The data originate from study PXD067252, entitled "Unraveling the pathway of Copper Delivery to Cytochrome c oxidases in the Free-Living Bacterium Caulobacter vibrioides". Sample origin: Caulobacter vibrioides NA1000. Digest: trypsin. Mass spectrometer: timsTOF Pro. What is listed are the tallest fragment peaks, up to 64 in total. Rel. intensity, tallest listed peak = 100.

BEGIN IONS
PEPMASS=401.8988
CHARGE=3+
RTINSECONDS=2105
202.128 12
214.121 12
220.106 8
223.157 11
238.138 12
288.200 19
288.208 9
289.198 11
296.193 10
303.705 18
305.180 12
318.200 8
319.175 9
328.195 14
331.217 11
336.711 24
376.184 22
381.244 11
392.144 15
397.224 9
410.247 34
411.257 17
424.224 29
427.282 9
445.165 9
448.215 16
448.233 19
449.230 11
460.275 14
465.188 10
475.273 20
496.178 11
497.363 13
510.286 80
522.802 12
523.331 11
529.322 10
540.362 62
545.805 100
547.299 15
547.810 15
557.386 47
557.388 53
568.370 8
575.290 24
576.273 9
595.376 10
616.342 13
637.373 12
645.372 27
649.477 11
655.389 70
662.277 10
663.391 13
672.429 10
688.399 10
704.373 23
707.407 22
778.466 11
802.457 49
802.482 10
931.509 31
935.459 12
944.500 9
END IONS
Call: LAAEFDLIRR
Chance of being right: 99%
Chemical formula: C54H90N16O15
Monoisotopic mass: 1202.6772 Da
Bond coverage: 6 of 9
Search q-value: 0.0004
From protein: BMFP membrane fusogenic protein (CCNA_00526, A0A0H3C618)
Residues: 40-49
Residues the ladder does not order: A3-E4
Peaks accounted for: 545.805 -> y(9)++, 510.286 -> y(8)++, 655.389 -> y(5)-NH3, 540.362 -> y(4)-NH3, 557.388 -> y(4), 802.457 -> y(6)-NH3, 410.247 -> y(6)++, 931.509 -> y(7)-NH3, 336.711 -> y(5)++, 392.144 -> int. EFD, 328.195 -> y(5)-NH3++, 331.217 -> y(2), 427.282 -> y(3)-NH3